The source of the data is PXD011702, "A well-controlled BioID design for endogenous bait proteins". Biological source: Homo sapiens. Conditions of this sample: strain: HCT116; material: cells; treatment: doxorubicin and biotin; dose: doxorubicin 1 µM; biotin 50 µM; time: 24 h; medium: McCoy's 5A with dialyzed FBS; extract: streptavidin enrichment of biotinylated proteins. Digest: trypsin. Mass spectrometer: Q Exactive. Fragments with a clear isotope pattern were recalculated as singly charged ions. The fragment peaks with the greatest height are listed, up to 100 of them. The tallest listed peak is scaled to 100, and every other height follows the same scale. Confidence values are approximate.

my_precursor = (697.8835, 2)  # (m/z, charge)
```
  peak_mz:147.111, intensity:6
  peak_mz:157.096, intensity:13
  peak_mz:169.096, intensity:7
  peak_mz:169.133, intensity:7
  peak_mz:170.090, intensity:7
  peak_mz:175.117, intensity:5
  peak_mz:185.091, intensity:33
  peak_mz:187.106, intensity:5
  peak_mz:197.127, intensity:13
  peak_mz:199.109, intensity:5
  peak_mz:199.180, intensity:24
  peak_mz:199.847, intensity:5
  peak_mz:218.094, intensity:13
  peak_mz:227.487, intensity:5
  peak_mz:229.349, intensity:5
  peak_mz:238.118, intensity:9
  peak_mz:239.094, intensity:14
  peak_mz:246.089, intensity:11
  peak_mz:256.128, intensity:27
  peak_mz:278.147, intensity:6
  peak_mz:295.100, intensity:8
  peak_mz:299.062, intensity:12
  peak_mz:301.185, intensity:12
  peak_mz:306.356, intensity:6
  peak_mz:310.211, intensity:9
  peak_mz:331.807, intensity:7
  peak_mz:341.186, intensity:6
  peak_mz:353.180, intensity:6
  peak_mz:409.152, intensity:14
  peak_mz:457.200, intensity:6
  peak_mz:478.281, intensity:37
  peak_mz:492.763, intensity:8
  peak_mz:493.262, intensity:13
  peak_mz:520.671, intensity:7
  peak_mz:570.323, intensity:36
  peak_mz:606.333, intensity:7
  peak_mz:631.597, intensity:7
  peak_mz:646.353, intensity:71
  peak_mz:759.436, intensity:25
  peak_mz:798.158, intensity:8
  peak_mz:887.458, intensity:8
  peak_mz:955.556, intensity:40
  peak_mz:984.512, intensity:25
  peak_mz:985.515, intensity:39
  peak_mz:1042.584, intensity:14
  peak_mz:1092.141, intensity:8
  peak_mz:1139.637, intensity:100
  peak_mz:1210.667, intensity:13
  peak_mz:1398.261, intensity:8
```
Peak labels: {"y1 +R": 175.117, "y6": 646.353, "y7 +L": 759.436, "y9 +PV": 955.556, "y9^2": 478.281, "y10 +S": 1042.584, "y11 +P": 1139.637, "y11^2": 570.323, "y12 +A": 1210.667, "b2 +SP": 185.091, "b3 +A": 256.128, "b4 +P": 353.180, "b3-18": 238.118, "a2": 157.096, "int PA": 169.096, "int PV-28": 169.133, "int PV": 197.127, "int PVL": 310.211}
Peptide candidates:
#1 SPAPSPVLPSSSLR, near certain, 99%
Modifications: none; Elemental formula: C61H103N17O20; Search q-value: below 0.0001; Taxon: Homo sapiens; Residues whose order the peaks leave open: S1-P2, P6-V7, P9-L13